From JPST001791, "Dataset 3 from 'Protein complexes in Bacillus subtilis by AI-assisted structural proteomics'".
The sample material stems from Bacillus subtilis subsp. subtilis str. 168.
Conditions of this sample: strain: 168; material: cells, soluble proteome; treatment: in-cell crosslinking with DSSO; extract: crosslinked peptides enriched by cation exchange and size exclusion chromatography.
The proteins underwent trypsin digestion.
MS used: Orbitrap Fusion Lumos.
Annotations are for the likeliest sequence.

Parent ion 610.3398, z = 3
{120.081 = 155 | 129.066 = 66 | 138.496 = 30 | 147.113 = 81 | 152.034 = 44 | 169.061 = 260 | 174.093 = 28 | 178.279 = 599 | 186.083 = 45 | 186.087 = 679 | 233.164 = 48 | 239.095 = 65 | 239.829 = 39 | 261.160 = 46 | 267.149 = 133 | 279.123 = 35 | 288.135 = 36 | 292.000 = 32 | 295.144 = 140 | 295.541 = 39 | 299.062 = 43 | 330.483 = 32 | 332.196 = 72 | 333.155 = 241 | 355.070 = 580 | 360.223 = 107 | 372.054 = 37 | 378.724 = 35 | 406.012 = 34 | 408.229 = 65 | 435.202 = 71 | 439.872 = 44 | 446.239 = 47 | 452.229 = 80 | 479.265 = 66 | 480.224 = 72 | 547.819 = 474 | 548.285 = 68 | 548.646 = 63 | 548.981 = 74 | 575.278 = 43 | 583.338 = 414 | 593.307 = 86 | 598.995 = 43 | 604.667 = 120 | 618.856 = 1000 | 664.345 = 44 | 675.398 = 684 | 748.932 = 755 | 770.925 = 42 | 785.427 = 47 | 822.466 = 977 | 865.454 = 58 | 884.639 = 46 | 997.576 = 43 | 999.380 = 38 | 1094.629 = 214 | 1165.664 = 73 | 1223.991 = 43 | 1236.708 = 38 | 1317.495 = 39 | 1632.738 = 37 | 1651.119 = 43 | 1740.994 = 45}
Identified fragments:
147.113,y(1)
360.223,y(4)
785.427,y(8)
997.576,y(10)
1094.629,y(11)
547.819,y(11)++
1165.664,y(12)
583.338,y(12)++
1236.708,y(13)
618.856,y(13)++
675.398,y(14)++
748.932,y(15)++
822.466,y(16)++
548.646,y(16)+++
186.087,b(2)
333.155,b(3)
480.224,b(4)
593.307,b(5)
664.345,b(6)
169.061,b(2)-NH3
452.229,a(4)
604.667,parent-NH3+++
233.164,internal FL-CO
261.160,internal FL
267.149,internal FF-CO
295.144,internal FF
332.196,internal FLA
408.229,internal FFL
479.265,internal FFLA
120.081,imm F
548.981,y(16)+++ isotope
Potential peptides:
1. GQFFLAAPVLGRPDAAAK: near certain
Mods: none | Formula: C85H133N23O22 | Calculated monoisotopic mass: 1827.9996 Da | Intensity explained: 74% | Cleavages seen: 10 of 17